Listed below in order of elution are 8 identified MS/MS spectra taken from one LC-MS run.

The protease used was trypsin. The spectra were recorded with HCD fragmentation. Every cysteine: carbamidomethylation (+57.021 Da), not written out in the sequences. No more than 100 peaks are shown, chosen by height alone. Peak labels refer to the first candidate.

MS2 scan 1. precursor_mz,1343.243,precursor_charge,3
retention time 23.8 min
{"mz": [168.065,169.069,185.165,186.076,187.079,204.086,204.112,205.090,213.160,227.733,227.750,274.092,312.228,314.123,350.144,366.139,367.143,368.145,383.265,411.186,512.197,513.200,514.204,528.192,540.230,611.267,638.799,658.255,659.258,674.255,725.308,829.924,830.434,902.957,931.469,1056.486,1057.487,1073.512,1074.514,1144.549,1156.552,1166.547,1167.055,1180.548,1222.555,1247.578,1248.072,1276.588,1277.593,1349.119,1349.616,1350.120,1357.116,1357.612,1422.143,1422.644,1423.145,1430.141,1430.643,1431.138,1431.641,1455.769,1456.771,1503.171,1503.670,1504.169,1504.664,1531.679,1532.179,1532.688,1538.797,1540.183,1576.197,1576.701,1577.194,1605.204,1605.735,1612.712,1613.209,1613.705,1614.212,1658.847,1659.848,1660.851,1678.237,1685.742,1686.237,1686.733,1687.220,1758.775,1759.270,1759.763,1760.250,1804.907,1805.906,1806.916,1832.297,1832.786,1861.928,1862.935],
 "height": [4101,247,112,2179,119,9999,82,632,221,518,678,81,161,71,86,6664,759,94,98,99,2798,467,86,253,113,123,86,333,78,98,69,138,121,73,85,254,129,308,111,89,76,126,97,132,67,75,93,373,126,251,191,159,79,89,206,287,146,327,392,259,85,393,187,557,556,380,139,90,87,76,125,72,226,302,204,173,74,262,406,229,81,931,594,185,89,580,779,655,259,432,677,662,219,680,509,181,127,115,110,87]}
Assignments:
1073.512: y10
213.160: b2
312.228: b3
1056.486: y10-17
185.165: a2
168.065: ox HexNAc-2H2O
186.076: ox HexNAc-H2O
204.086: ox HexNAc
366.139: ox HexHexNAc
512.197: ox HexHexNAcFuc
528.192: ox Hex2HexNAc
829.924: Y1^2
1455.769: Y0
1658.847: Y1
1804.907: Y1+Fuc
1861.928: Y2
411.186: int. PPSE
540.230: int. PPSEE
611.267: int. PPSEEA
169.069: ox HexNAc-2H2O 13C
187.079: ox HexNAc-H2O 13C
205.090: ox HexNAc 13C
367.143: ox HexHexNAc 13C
368.145: ox HexHexNAc 13C2
513.200: ox HexHexNAcFuc 13C
514.204: ox HexHexNAcFuc 13C2
1057.487: y10-17 13C
1074.514: y10 13C
1456.771: Y0 13C
1659.848: Y1 13C
1660.851: Y1 13C2
1805.906: Y1+Fuc 13C
1806.916: Y1+Fuc 13C2
1862.935: Y2 13C
Assignment: VLVAPPSEEANTTK, glycosylated (about 2571 Da of glycan, composition uncertain), taking the precursor as the M+1 isotope peak
Match confidence: 0.90

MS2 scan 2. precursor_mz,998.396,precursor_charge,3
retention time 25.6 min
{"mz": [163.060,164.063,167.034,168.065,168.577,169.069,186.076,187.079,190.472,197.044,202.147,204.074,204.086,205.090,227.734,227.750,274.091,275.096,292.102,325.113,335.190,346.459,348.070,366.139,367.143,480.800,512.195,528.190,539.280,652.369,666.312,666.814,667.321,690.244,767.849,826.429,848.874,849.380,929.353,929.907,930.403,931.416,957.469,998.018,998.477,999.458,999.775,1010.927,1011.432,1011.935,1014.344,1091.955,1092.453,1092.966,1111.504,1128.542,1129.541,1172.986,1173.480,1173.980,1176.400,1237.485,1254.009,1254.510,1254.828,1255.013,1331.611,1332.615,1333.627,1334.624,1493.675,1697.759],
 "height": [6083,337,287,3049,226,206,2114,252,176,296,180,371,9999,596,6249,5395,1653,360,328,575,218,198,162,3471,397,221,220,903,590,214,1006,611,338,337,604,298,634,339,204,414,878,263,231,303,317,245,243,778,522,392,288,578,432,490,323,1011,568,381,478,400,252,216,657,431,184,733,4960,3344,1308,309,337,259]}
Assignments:
335.190: y3
539.280: y5
652.369: y6
826.429: y8
957.469: y9
168.065: ox HexNAc-2H2O
186.076: ox HexNAc-H2O
204.086: ox HexNAc
366.139: ox HexHexNAc
528.190: ox Hex2HexNAc
666.312: Y1^2
767.849: Y2^2
848.874: Y3^2
929.907: Y4^2
1010.927: Y5^2
1128.542: Y0
1331.611: Y1
169.069: ox HexNAc-2H2O 13C
187.079: ox HexNAc-H2O 13C
205.090: ox HexNAc 13C
367.143: ox HexHexNAc 13C
666.814: Y1^2 13C
667.321: Y1^2 13C2
849.380: Y3^2 13C
930.403: Y4^2 13C
1011.432: Y5^2 13C
1011.935: Y5^2 13C2
1129.541: Y0 13C
1332.615: Y1 13C
1333.627: Y1 13C2
1334.624: Y1 13C3
Assignment: GNMSSLGFTSK carrying about 1865 Da of N-glycan of unsettled composition
Match confidence: 0.90

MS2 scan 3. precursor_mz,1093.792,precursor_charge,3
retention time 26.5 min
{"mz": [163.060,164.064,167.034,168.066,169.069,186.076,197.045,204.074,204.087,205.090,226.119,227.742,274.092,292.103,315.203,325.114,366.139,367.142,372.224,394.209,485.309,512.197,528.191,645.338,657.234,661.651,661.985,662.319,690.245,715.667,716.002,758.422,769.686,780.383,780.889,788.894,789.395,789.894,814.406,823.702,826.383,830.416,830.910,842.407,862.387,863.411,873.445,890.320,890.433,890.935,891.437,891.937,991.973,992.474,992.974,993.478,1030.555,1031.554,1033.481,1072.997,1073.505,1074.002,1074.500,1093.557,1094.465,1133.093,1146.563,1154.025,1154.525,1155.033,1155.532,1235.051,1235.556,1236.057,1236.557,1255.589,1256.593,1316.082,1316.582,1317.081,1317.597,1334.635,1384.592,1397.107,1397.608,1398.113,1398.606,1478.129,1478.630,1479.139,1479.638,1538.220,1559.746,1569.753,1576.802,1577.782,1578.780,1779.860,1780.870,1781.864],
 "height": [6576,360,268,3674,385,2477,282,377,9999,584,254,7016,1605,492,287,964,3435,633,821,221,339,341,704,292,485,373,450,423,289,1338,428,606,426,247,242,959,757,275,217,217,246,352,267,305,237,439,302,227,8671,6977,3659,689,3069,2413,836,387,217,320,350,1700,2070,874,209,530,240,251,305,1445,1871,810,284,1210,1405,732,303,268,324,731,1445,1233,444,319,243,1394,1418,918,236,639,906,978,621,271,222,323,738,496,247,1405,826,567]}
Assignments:
315.203: y3
372.224: y4
485.309: y5
645.338: y6
758.422: y7
873.445: y8
1033.481: y9
1146.563: y10
1334.635: y12
226.119: b2-17
168.066: ox HexNAc-2H2O
186.076: ox HexNAc-H2O
204.087: ox HexNAc
366.139: ox HexHexNAc
528.191: ox Hex2HexNAc
661.651: Y2^3
715.667: Y3^3
769.686: Y4^3
788.894: Y0^2
823.702: Y5^3
890.433: Y1^2
991.973: Y2^2
1072.997: Y3^2
1154.025: Y4^2
1235.051: Y5^2
1576.802: Y0
1779.860: Y1
169.069: ox HexNAc-2H2O 13C
205.090: ox HexNAc 13C
367.142: ox HexHexNAc 13C
661.985: Y2^3 13C
662.319: Y2^3 13C2
716.002: Y3^3 13C
789.395: Y0^2 13C
789.894: Y0^2 13C2
890.935: Y1^2 13C
891.437: Y1^2 13C2
891.937: Y1^2 13C3
992.474: Y2^2 13C
992.974: Y2^2 13C2
993.478: Y2^2 13C3
1073.505: Y3^2 13C
1074.002: Y3^2 13C2
1074.500: Y3^2 13C3
1154.525: Y4^2 13C
1155.033: Y4^2 13C2
1155.532: Y4^2 13C3
1235.556: Y5^2 13C
1236.057: Y5^2 13C2
1236.557: Y5^2 13C3
1780.870: Y1 13C
1781.864: Y1 13C2
Assignment: KNSTLCDLCIGPAK, glycosylated (about 1703 Da of glycan, composition uncertain)
Match confidence: 0.90

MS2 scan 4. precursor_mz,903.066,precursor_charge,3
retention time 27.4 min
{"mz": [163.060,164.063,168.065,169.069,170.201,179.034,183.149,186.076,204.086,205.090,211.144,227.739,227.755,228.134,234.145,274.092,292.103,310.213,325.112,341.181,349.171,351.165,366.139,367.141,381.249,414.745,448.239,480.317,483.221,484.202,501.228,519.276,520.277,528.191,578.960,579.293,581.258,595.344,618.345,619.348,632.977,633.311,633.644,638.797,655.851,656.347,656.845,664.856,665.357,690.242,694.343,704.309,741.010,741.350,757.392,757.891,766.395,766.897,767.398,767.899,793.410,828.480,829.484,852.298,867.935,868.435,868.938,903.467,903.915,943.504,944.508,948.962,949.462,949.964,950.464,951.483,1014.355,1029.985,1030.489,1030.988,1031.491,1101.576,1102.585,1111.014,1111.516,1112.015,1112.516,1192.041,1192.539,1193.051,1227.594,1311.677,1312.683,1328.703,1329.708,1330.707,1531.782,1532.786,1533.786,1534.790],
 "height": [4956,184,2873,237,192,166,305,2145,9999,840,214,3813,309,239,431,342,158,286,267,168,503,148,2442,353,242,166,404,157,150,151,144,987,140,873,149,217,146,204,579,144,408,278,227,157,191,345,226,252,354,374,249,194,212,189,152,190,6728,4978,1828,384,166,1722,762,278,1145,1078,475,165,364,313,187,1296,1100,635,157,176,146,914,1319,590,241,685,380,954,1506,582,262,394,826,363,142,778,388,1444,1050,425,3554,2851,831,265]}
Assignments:
234.145: y2
349.171: y3
448.239: y4
519.276: y5
618.345: y6
828.480: y8
414.745: y8^2
943.504: y9
1101.576: y11
228.134: b2
501.228: b5
483.221: b5-18
484.202: b5-17
581.258: b6-17
694.343: b7-17
793.410: b8-17
168.065: ox HexNAc-2H2O
186.076: ox HexNAc-H2O
204.086: ox HexNAc
366.139: ox HexHexNAc
528.191: ox Hex2HexNAc
578.960: Y2^3
632.977: Y3^3
664.856: Y0^2
741.010: Y5^3
766.395: Y1^2
867.935: Y2^2
948.962: Y3^2
1029.985: Y4^2
1111.014: Y5^2
1328.703: Y0
1531.782: Y1
183.149: int. PI-28
211.144: int. PI
310.213: int. PIV
381.249: int. PIVA
480.317: int. PIVAV
595.344: int. PIVAVD
169.069: ox HexNAc-2H2O 13C
205.090: ox HexNAc 13C
367.141: ox HexHexNAc 13C
520.277: y5 13C
579.293: Y2^3 13C
619.348: y6 13C
633.311: Y3^3 13C
633.644: Y3^3 13C2
665.357: Y0^2 13C
741.350: Y5^3 13C
766.897: Y1^2 13C
767.398: Y1^2 13C2
767.899: Y1^2 13C3
829.484: y8 13C
868.435: Y2^2 13C
868.938: Y2^2 13C2
944.508: y9 13C
949.462: Y3^2 13C
949.964: Y3^2 13C2
950.464: Y3^2 13C3
1030.489: Y4^2 13C
1030.988: Y4^2 13C2
1031.491: Y4^2 13C3
1102.585: y11 13C
1111.516: Y5^2 13C
1112.015: Y5^2 13C2
1112.516: Y5^2 13C3
1329.708: Y0 13C
1330.707: Y0 13C2
1532.786: Y1 13C
1533.786: Y1 13C2
1534.790: Y1 13C3
Assignment: LNGTDPIVAVDSK, glycosylated (about 1378 Da of glycan, composition uncertain)
Match confidence: 0.90

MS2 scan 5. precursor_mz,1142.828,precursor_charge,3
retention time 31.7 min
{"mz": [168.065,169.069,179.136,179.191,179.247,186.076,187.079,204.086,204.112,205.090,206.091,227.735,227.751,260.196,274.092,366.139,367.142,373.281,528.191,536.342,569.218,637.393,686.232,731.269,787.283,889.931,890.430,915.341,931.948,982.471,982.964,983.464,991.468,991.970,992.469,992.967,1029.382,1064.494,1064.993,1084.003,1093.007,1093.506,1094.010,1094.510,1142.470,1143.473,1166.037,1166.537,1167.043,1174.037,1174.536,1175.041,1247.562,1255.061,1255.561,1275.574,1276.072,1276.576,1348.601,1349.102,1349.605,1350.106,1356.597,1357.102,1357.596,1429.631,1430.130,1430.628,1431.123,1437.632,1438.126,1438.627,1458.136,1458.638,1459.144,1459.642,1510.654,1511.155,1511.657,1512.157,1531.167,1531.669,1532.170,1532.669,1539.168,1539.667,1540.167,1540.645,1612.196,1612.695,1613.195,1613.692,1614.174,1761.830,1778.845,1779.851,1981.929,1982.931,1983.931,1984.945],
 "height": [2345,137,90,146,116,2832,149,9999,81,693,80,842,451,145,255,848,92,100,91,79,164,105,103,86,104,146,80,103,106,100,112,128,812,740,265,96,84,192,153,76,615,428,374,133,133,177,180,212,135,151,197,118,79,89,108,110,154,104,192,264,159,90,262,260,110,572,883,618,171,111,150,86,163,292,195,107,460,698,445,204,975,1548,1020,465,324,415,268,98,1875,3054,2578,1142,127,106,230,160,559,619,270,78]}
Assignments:
260.196: y2
373.281: y3
637.393: y5
686.232: b5
787.283: b6
915.341: b7
168.065: ox HexNAc-2H2O
186.076: ox HexNAc-H2O
204.086: ox HexNAc
366.139: ox HexHexNAc
889.931: Y0^2
991.468: Y1^2
1064.494: Y1+Fuc^2
1093.007: Y2^2
1166.037: Y2+Fuc^2
1174.037: Y3^2
1778.845: Y0
1981.929: Y1
169.069: ox HexNAc-2H2O 13C
187.079: ox HexNAc-H2O 13C
205.090: ox HexNAc 13C
206.091: ox HexNAc 13C2
367.142: ox HexHexNAc 13C
890.430: Y0^2 13C
991.970: Y1^2 13C
992.469: Y1^2 13C2
992.967: Y1^2 13C3
1064.993: Y1+Fuc^2 13C
1093.506: Y2^2 13C
1094.010: Y2^2 13C2
1094.510: Y2^2 13C3
1166.537: Y2+Fuc^2 13C
1167.043: Y2+Fuc^2 13C2
1174.536: Y3^2 13C
1175.041: Y3^2 13C2
1779.851: Y0 13C
1982.931: Y1 13C
1983.931: Y1 13C2
1984.945: Y1 13C3
Assignment: WSCDHTQN[+1647.6132]ITYLLK
Match confidence: 0.90
Formula: C143H224N26O68S | Theoretical neutral mass: 3425.4590 Da | Intensity explained: 50% | Backbone bonds with an ion: 6 of 13

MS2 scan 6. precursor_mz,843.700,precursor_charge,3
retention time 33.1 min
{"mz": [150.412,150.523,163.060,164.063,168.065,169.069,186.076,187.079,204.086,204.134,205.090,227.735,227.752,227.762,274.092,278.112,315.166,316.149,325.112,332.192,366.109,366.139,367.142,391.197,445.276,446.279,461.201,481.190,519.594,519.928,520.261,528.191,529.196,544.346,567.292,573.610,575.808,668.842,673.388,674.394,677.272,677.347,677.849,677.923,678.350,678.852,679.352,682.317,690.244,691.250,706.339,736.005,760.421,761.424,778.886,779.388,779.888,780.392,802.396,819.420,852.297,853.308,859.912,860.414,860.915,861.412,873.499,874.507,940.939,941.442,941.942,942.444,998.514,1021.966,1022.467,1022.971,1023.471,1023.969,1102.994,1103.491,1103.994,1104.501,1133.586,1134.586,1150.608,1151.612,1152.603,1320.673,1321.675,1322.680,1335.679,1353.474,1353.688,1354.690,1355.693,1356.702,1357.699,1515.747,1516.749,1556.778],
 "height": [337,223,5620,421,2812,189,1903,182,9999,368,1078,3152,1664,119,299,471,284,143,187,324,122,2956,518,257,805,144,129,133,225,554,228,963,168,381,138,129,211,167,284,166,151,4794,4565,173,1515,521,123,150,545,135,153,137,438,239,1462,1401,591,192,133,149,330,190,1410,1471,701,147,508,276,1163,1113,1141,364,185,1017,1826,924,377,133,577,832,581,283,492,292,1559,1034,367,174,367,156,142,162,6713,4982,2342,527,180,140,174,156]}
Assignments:
204.134: y2
332.192: y3
445.276: y4
544.346: y5
673.388: y6
760.421: y7
873.499: y8
278.112: b2
391.197: b3
706.339: b6
819.420: b7
315.166: y3-17
461.201: b4-17
802.396: b7-17
168.065: ox HexNAc-2H2O
186.076: ox HexNAc-H2O
204.086: ox HexNAc
366.139: ox HexHexNAc
519.594: Y2^3
528.191: ox Hex2HexNAc
573.610: Y3^3
575.808: Y0^2
677.347: Y1^2
778.886: Y2^2
859.912: Y3^2
940.939: Y4^2
1021.966: Y5^2
1150.608: Y0
1353.688: Y1
1556.778: Y2
316.149: int. SEV
169.069: ox HexNAc-2H2O 13C
187.079: ox HexNAc-H2O 13C
205.090: ox HexNAc 13C
367.142: ox HexHexNAc 13C
446.279: y4 13C
529.196: ox Hex2HexNAc 13C
674.394: y6 13C
677.849: Y1^2 13C
678.350: Y1^2 13C2
678.852: Y1^2 13C3
761.424: y7 13C
779.388: Y2^2 13C
779.888: Y2^2 13C2
780.392: Y2^2 13C3
860.414: Y3^2 13C
860.915: Y3^2 13C2
861.412: Y3^2 13C3
874.507: y8 13C
941.442: Y4^2 13C
941.942: Y4^2 13C2
942.444: Y4^2 13C3
1022.467: Y5^2 13C
1022.971: Y5^2 13C2
1023.471: Y5^2 13C3
1151.612: Y0 13C
1354.690: Y1 13C
1355.693: Y1 13C2
1356.702: Y1 13C3
Assignment: YNLSEVLQGK with an N-glycan of about 1378 Da, composition not settled
Match confidence: 0.90

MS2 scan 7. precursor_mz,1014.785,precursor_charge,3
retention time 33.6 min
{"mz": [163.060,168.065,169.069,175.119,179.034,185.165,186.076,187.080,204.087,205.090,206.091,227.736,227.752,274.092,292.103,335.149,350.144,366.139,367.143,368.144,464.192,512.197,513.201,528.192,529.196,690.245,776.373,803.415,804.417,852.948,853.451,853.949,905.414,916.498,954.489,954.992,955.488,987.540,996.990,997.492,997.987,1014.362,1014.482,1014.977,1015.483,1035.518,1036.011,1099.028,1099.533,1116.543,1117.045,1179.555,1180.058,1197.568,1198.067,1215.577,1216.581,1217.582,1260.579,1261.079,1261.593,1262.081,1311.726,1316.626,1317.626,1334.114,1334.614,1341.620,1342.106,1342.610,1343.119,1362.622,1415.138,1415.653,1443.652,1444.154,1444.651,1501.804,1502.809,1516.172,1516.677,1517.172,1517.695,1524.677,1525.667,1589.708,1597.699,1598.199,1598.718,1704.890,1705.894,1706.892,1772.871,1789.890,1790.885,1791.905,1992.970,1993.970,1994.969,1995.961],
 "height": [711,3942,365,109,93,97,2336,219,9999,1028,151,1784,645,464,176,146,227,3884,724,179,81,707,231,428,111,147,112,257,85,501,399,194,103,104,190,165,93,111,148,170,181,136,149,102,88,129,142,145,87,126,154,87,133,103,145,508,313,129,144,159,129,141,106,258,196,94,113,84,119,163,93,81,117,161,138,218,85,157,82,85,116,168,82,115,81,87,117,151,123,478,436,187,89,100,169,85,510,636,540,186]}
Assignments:
175.119: y1
803.415: y6
916.498: y7
987.540: y8
168.065: ox HexNAc-2H2O
186.076: ox HexNAc-H2O
204.087: ox HexNAc
366.139: ox HexHexNAc
528.192: ox Hex2HexNAc
852.948: Y1^2
954.489: Y2^2
1035.518: Y3^2
1116.543: Y4^2
1197.568: Y5^2
1501.804: Y0
1704.890: Y1
169.069: ox HexNAc-2H2O 13C
187.080: ox HexNAc-H2O 13C
205.090: ox HexNAc 13C
206.091: ox HexNAc 13C2
367.143: ox HexHexNAc 13C
368.144: ox HexHexNAc 13C2
529.196: ox Hex2HexNAc 13C
804.417: y6 13C
853.451: Y1^2 13C
853.949: Y1^2 13C2
954.992: Y2^2 13C
955.488: Y2^2 13C2
1036.011: Y3^2 13C
1117.045: Y4^2 13C
1198.067: Y5^2 13C
1502.809: Y0 13C
1705.894: Y1 13C
1706.892: Y1 13C2
Assignment: VLNSTAISLQWNR carrying about 1541 Da of N-glycan of unsettled composition
Match confidence: 0.90

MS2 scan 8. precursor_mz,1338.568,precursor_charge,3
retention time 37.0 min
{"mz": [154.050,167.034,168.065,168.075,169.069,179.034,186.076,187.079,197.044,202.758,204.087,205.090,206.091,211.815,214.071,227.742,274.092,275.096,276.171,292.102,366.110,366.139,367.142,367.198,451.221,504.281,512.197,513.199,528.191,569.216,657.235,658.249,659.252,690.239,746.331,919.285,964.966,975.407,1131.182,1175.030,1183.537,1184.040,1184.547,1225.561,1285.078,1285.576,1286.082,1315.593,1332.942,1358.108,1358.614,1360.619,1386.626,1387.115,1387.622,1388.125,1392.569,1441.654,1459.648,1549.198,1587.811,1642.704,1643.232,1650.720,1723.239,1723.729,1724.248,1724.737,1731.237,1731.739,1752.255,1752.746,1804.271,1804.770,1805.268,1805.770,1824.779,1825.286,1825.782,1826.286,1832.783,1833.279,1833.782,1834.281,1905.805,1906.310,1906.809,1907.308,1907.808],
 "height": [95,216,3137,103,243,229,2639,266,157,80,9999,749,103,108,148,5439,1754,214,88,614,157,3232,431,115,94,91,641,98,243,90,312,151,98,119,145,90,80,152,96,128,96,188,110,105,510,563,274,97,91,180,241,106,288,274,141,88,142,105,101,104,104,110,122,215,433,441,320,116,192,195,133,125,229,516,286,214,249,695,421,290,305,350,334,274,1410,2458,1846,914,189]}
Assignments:
367.198: y3
746.331: y6
975.407: y8
1392.569: y12
168.065: ox HexNAc-2H2O
186.076: ox HexNAc-H2O
204.087: ox HexNAc
366.139: ox HexHexNAc
512.197: ox HexHexNAcFuc
528.191: ox Hex2HexNAc
1285.078: Y1^2
1358.108: Y1+Fuc^2
1386.626: Y2^2
1459.648: Y2+Fuc^2
169.069: ox HexNAc-2H2O 13C
187.079: ox HexNAc-H2O 13C
205.090: ox HexNAc 13C
206.091: ox HexNAc 13C2
367.142: ox HexHexNAc 13C
513.199: ox HexHexNAcFuc 13C
1285.576: Y1^2 13C
1286.082: Y1^2 13C2
1358.614: Y1+Fuc^2 13C
Assignment: FKLDWLGNCSGLNDESYGYK, glycosylated (about 1648 Da of glycan, composition uncertain)
Match confidence: 0.90